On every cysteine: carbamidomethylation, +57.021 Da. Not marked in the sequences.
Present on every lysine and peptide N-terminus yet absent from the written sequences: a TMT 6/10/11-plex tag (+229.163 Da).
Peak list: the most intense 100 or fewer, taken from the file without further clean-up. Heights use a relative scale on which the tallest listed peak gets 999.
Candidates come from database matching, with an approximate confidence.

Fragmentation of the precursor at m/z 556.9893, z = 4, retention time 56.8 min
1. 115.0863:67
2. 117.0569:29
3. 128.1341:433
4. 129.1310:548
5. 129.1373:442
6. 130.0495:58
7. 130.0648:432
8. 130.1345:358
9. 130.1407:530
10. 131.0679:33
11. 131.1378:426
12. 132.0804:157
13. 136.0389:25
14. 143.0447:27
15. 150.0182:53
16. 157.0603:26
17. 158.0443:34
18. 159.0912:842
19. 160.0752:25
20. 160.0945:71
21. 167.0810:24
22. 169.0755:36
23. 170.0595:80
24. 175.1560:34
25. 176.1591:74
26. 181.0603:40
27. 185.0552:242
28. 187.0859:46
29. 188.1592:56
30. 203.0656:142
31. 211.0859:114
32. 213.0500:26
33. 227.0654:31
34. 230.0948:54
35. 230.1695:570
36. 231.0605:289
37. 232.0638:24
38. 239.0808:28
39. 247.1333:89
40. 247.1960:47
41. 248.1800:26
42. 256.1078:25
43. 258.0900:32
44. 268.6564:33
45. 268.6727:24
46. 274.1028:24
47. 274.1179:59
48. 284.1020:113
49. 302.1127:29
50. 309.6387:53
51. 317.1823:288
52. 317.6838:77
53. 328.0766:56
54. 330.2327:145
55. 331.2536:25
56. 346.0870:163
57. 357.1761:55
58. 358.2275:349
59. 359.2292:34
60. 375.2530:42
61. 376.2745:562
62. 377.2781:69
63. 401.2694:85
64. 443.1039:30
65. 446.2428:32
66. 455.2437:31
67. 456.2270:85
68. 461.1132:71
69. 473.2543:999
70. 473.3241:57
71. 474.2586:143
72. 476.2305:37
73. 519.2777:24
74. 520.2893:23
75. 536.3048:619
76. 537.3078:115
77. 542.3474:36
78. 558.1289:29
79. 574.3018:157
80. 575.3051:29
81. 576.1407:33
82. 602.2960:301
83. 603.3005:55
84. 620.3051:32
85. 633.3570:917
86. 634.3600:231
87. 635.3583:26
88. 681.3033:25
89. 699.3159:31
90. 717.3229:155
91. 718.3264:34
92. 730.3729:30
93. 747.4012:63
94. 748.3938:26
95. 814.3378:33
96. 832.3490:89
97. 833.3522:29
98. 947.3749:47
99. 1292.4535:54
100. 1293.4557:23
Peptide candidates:
1. QDEN(deam)DDDDDWNPCK	very strong, 99%
Modifications: deamidation on N4; Calculated monoisotopic mass: 2223.9268 Da; Matched intensity: 80%; Cleavages seen: 11 of 13; Source protein: Importin subunit beta-1 (KPNB1, Q14974); Species: Homo sapiens; Observed mass: 2223.928 Da
Ions assigned:
- 376.2745: y1
- 536.3048: y2
- 268.6564: y2(2+)
- 633.3570: y3
- 317.1823: y3(2+)
- 747.4012: y4
- 358.2275: b1
- 473.2543: b2
- 602.2960: b3
- 717.3229: b4
- 832.3490: b5
- 947.3749: b6
- 1292.4535: b9
- 519.2777: y2-NH3
- 730.3729: y4-NH3
- 455.2437: b2-H2O
- 456.2270: b2-NH3
- 699.3159: b4-H2O
- 814.3378: b5-H2O
- 330.2327: a1
- 574.3018: a3
- 203.0656: internal N(deam)D-CO
- 230.0948: internal PC-CO
- 231.0605: internal N(deam)D
- 258.0900: internal PC
- 274.1179: internal DW-CO
- 302.1127: internal DW
- 346.0870: internal N(deam)DD
- 461.1132: internal N(deam)DDD
- 159.0912: imm W
- 230.1695: cleaved tag
- 128.1341: reporter ion
- 129.1310: reporter ion
- 129.1373: reporter ion
- 130.1345: reporter ion
- 130.1407: reporter ion
- 131.1378: reporter ion
- 160.0945: imm W 13C
- 232.0638: internal N(deam)D 13C
- 317.6838: y3(2+) 13C
- 359.2292: b1 13C
- 377.2781: y1 13C
- 474.2586: b2 13C
- 537.3078: y2 13C
- 575.3051: a3 13C
- 603.3005: b3 13C
- 634.3600: y3 13C
- 635.3583: y3 13C2
- 718.3264: b4 13C
- 833.3522: b5 13C
- 1293.4557: b9 13C

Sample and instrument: The sample was sourced from Homo sapiens. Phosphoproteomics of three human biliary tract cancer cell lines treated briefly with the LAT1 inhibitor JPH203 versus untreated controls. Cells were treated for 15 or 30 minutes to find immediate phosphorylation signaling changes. Digestion of the proteins employed trypsin. What were the spectra measured on? Q Exactive.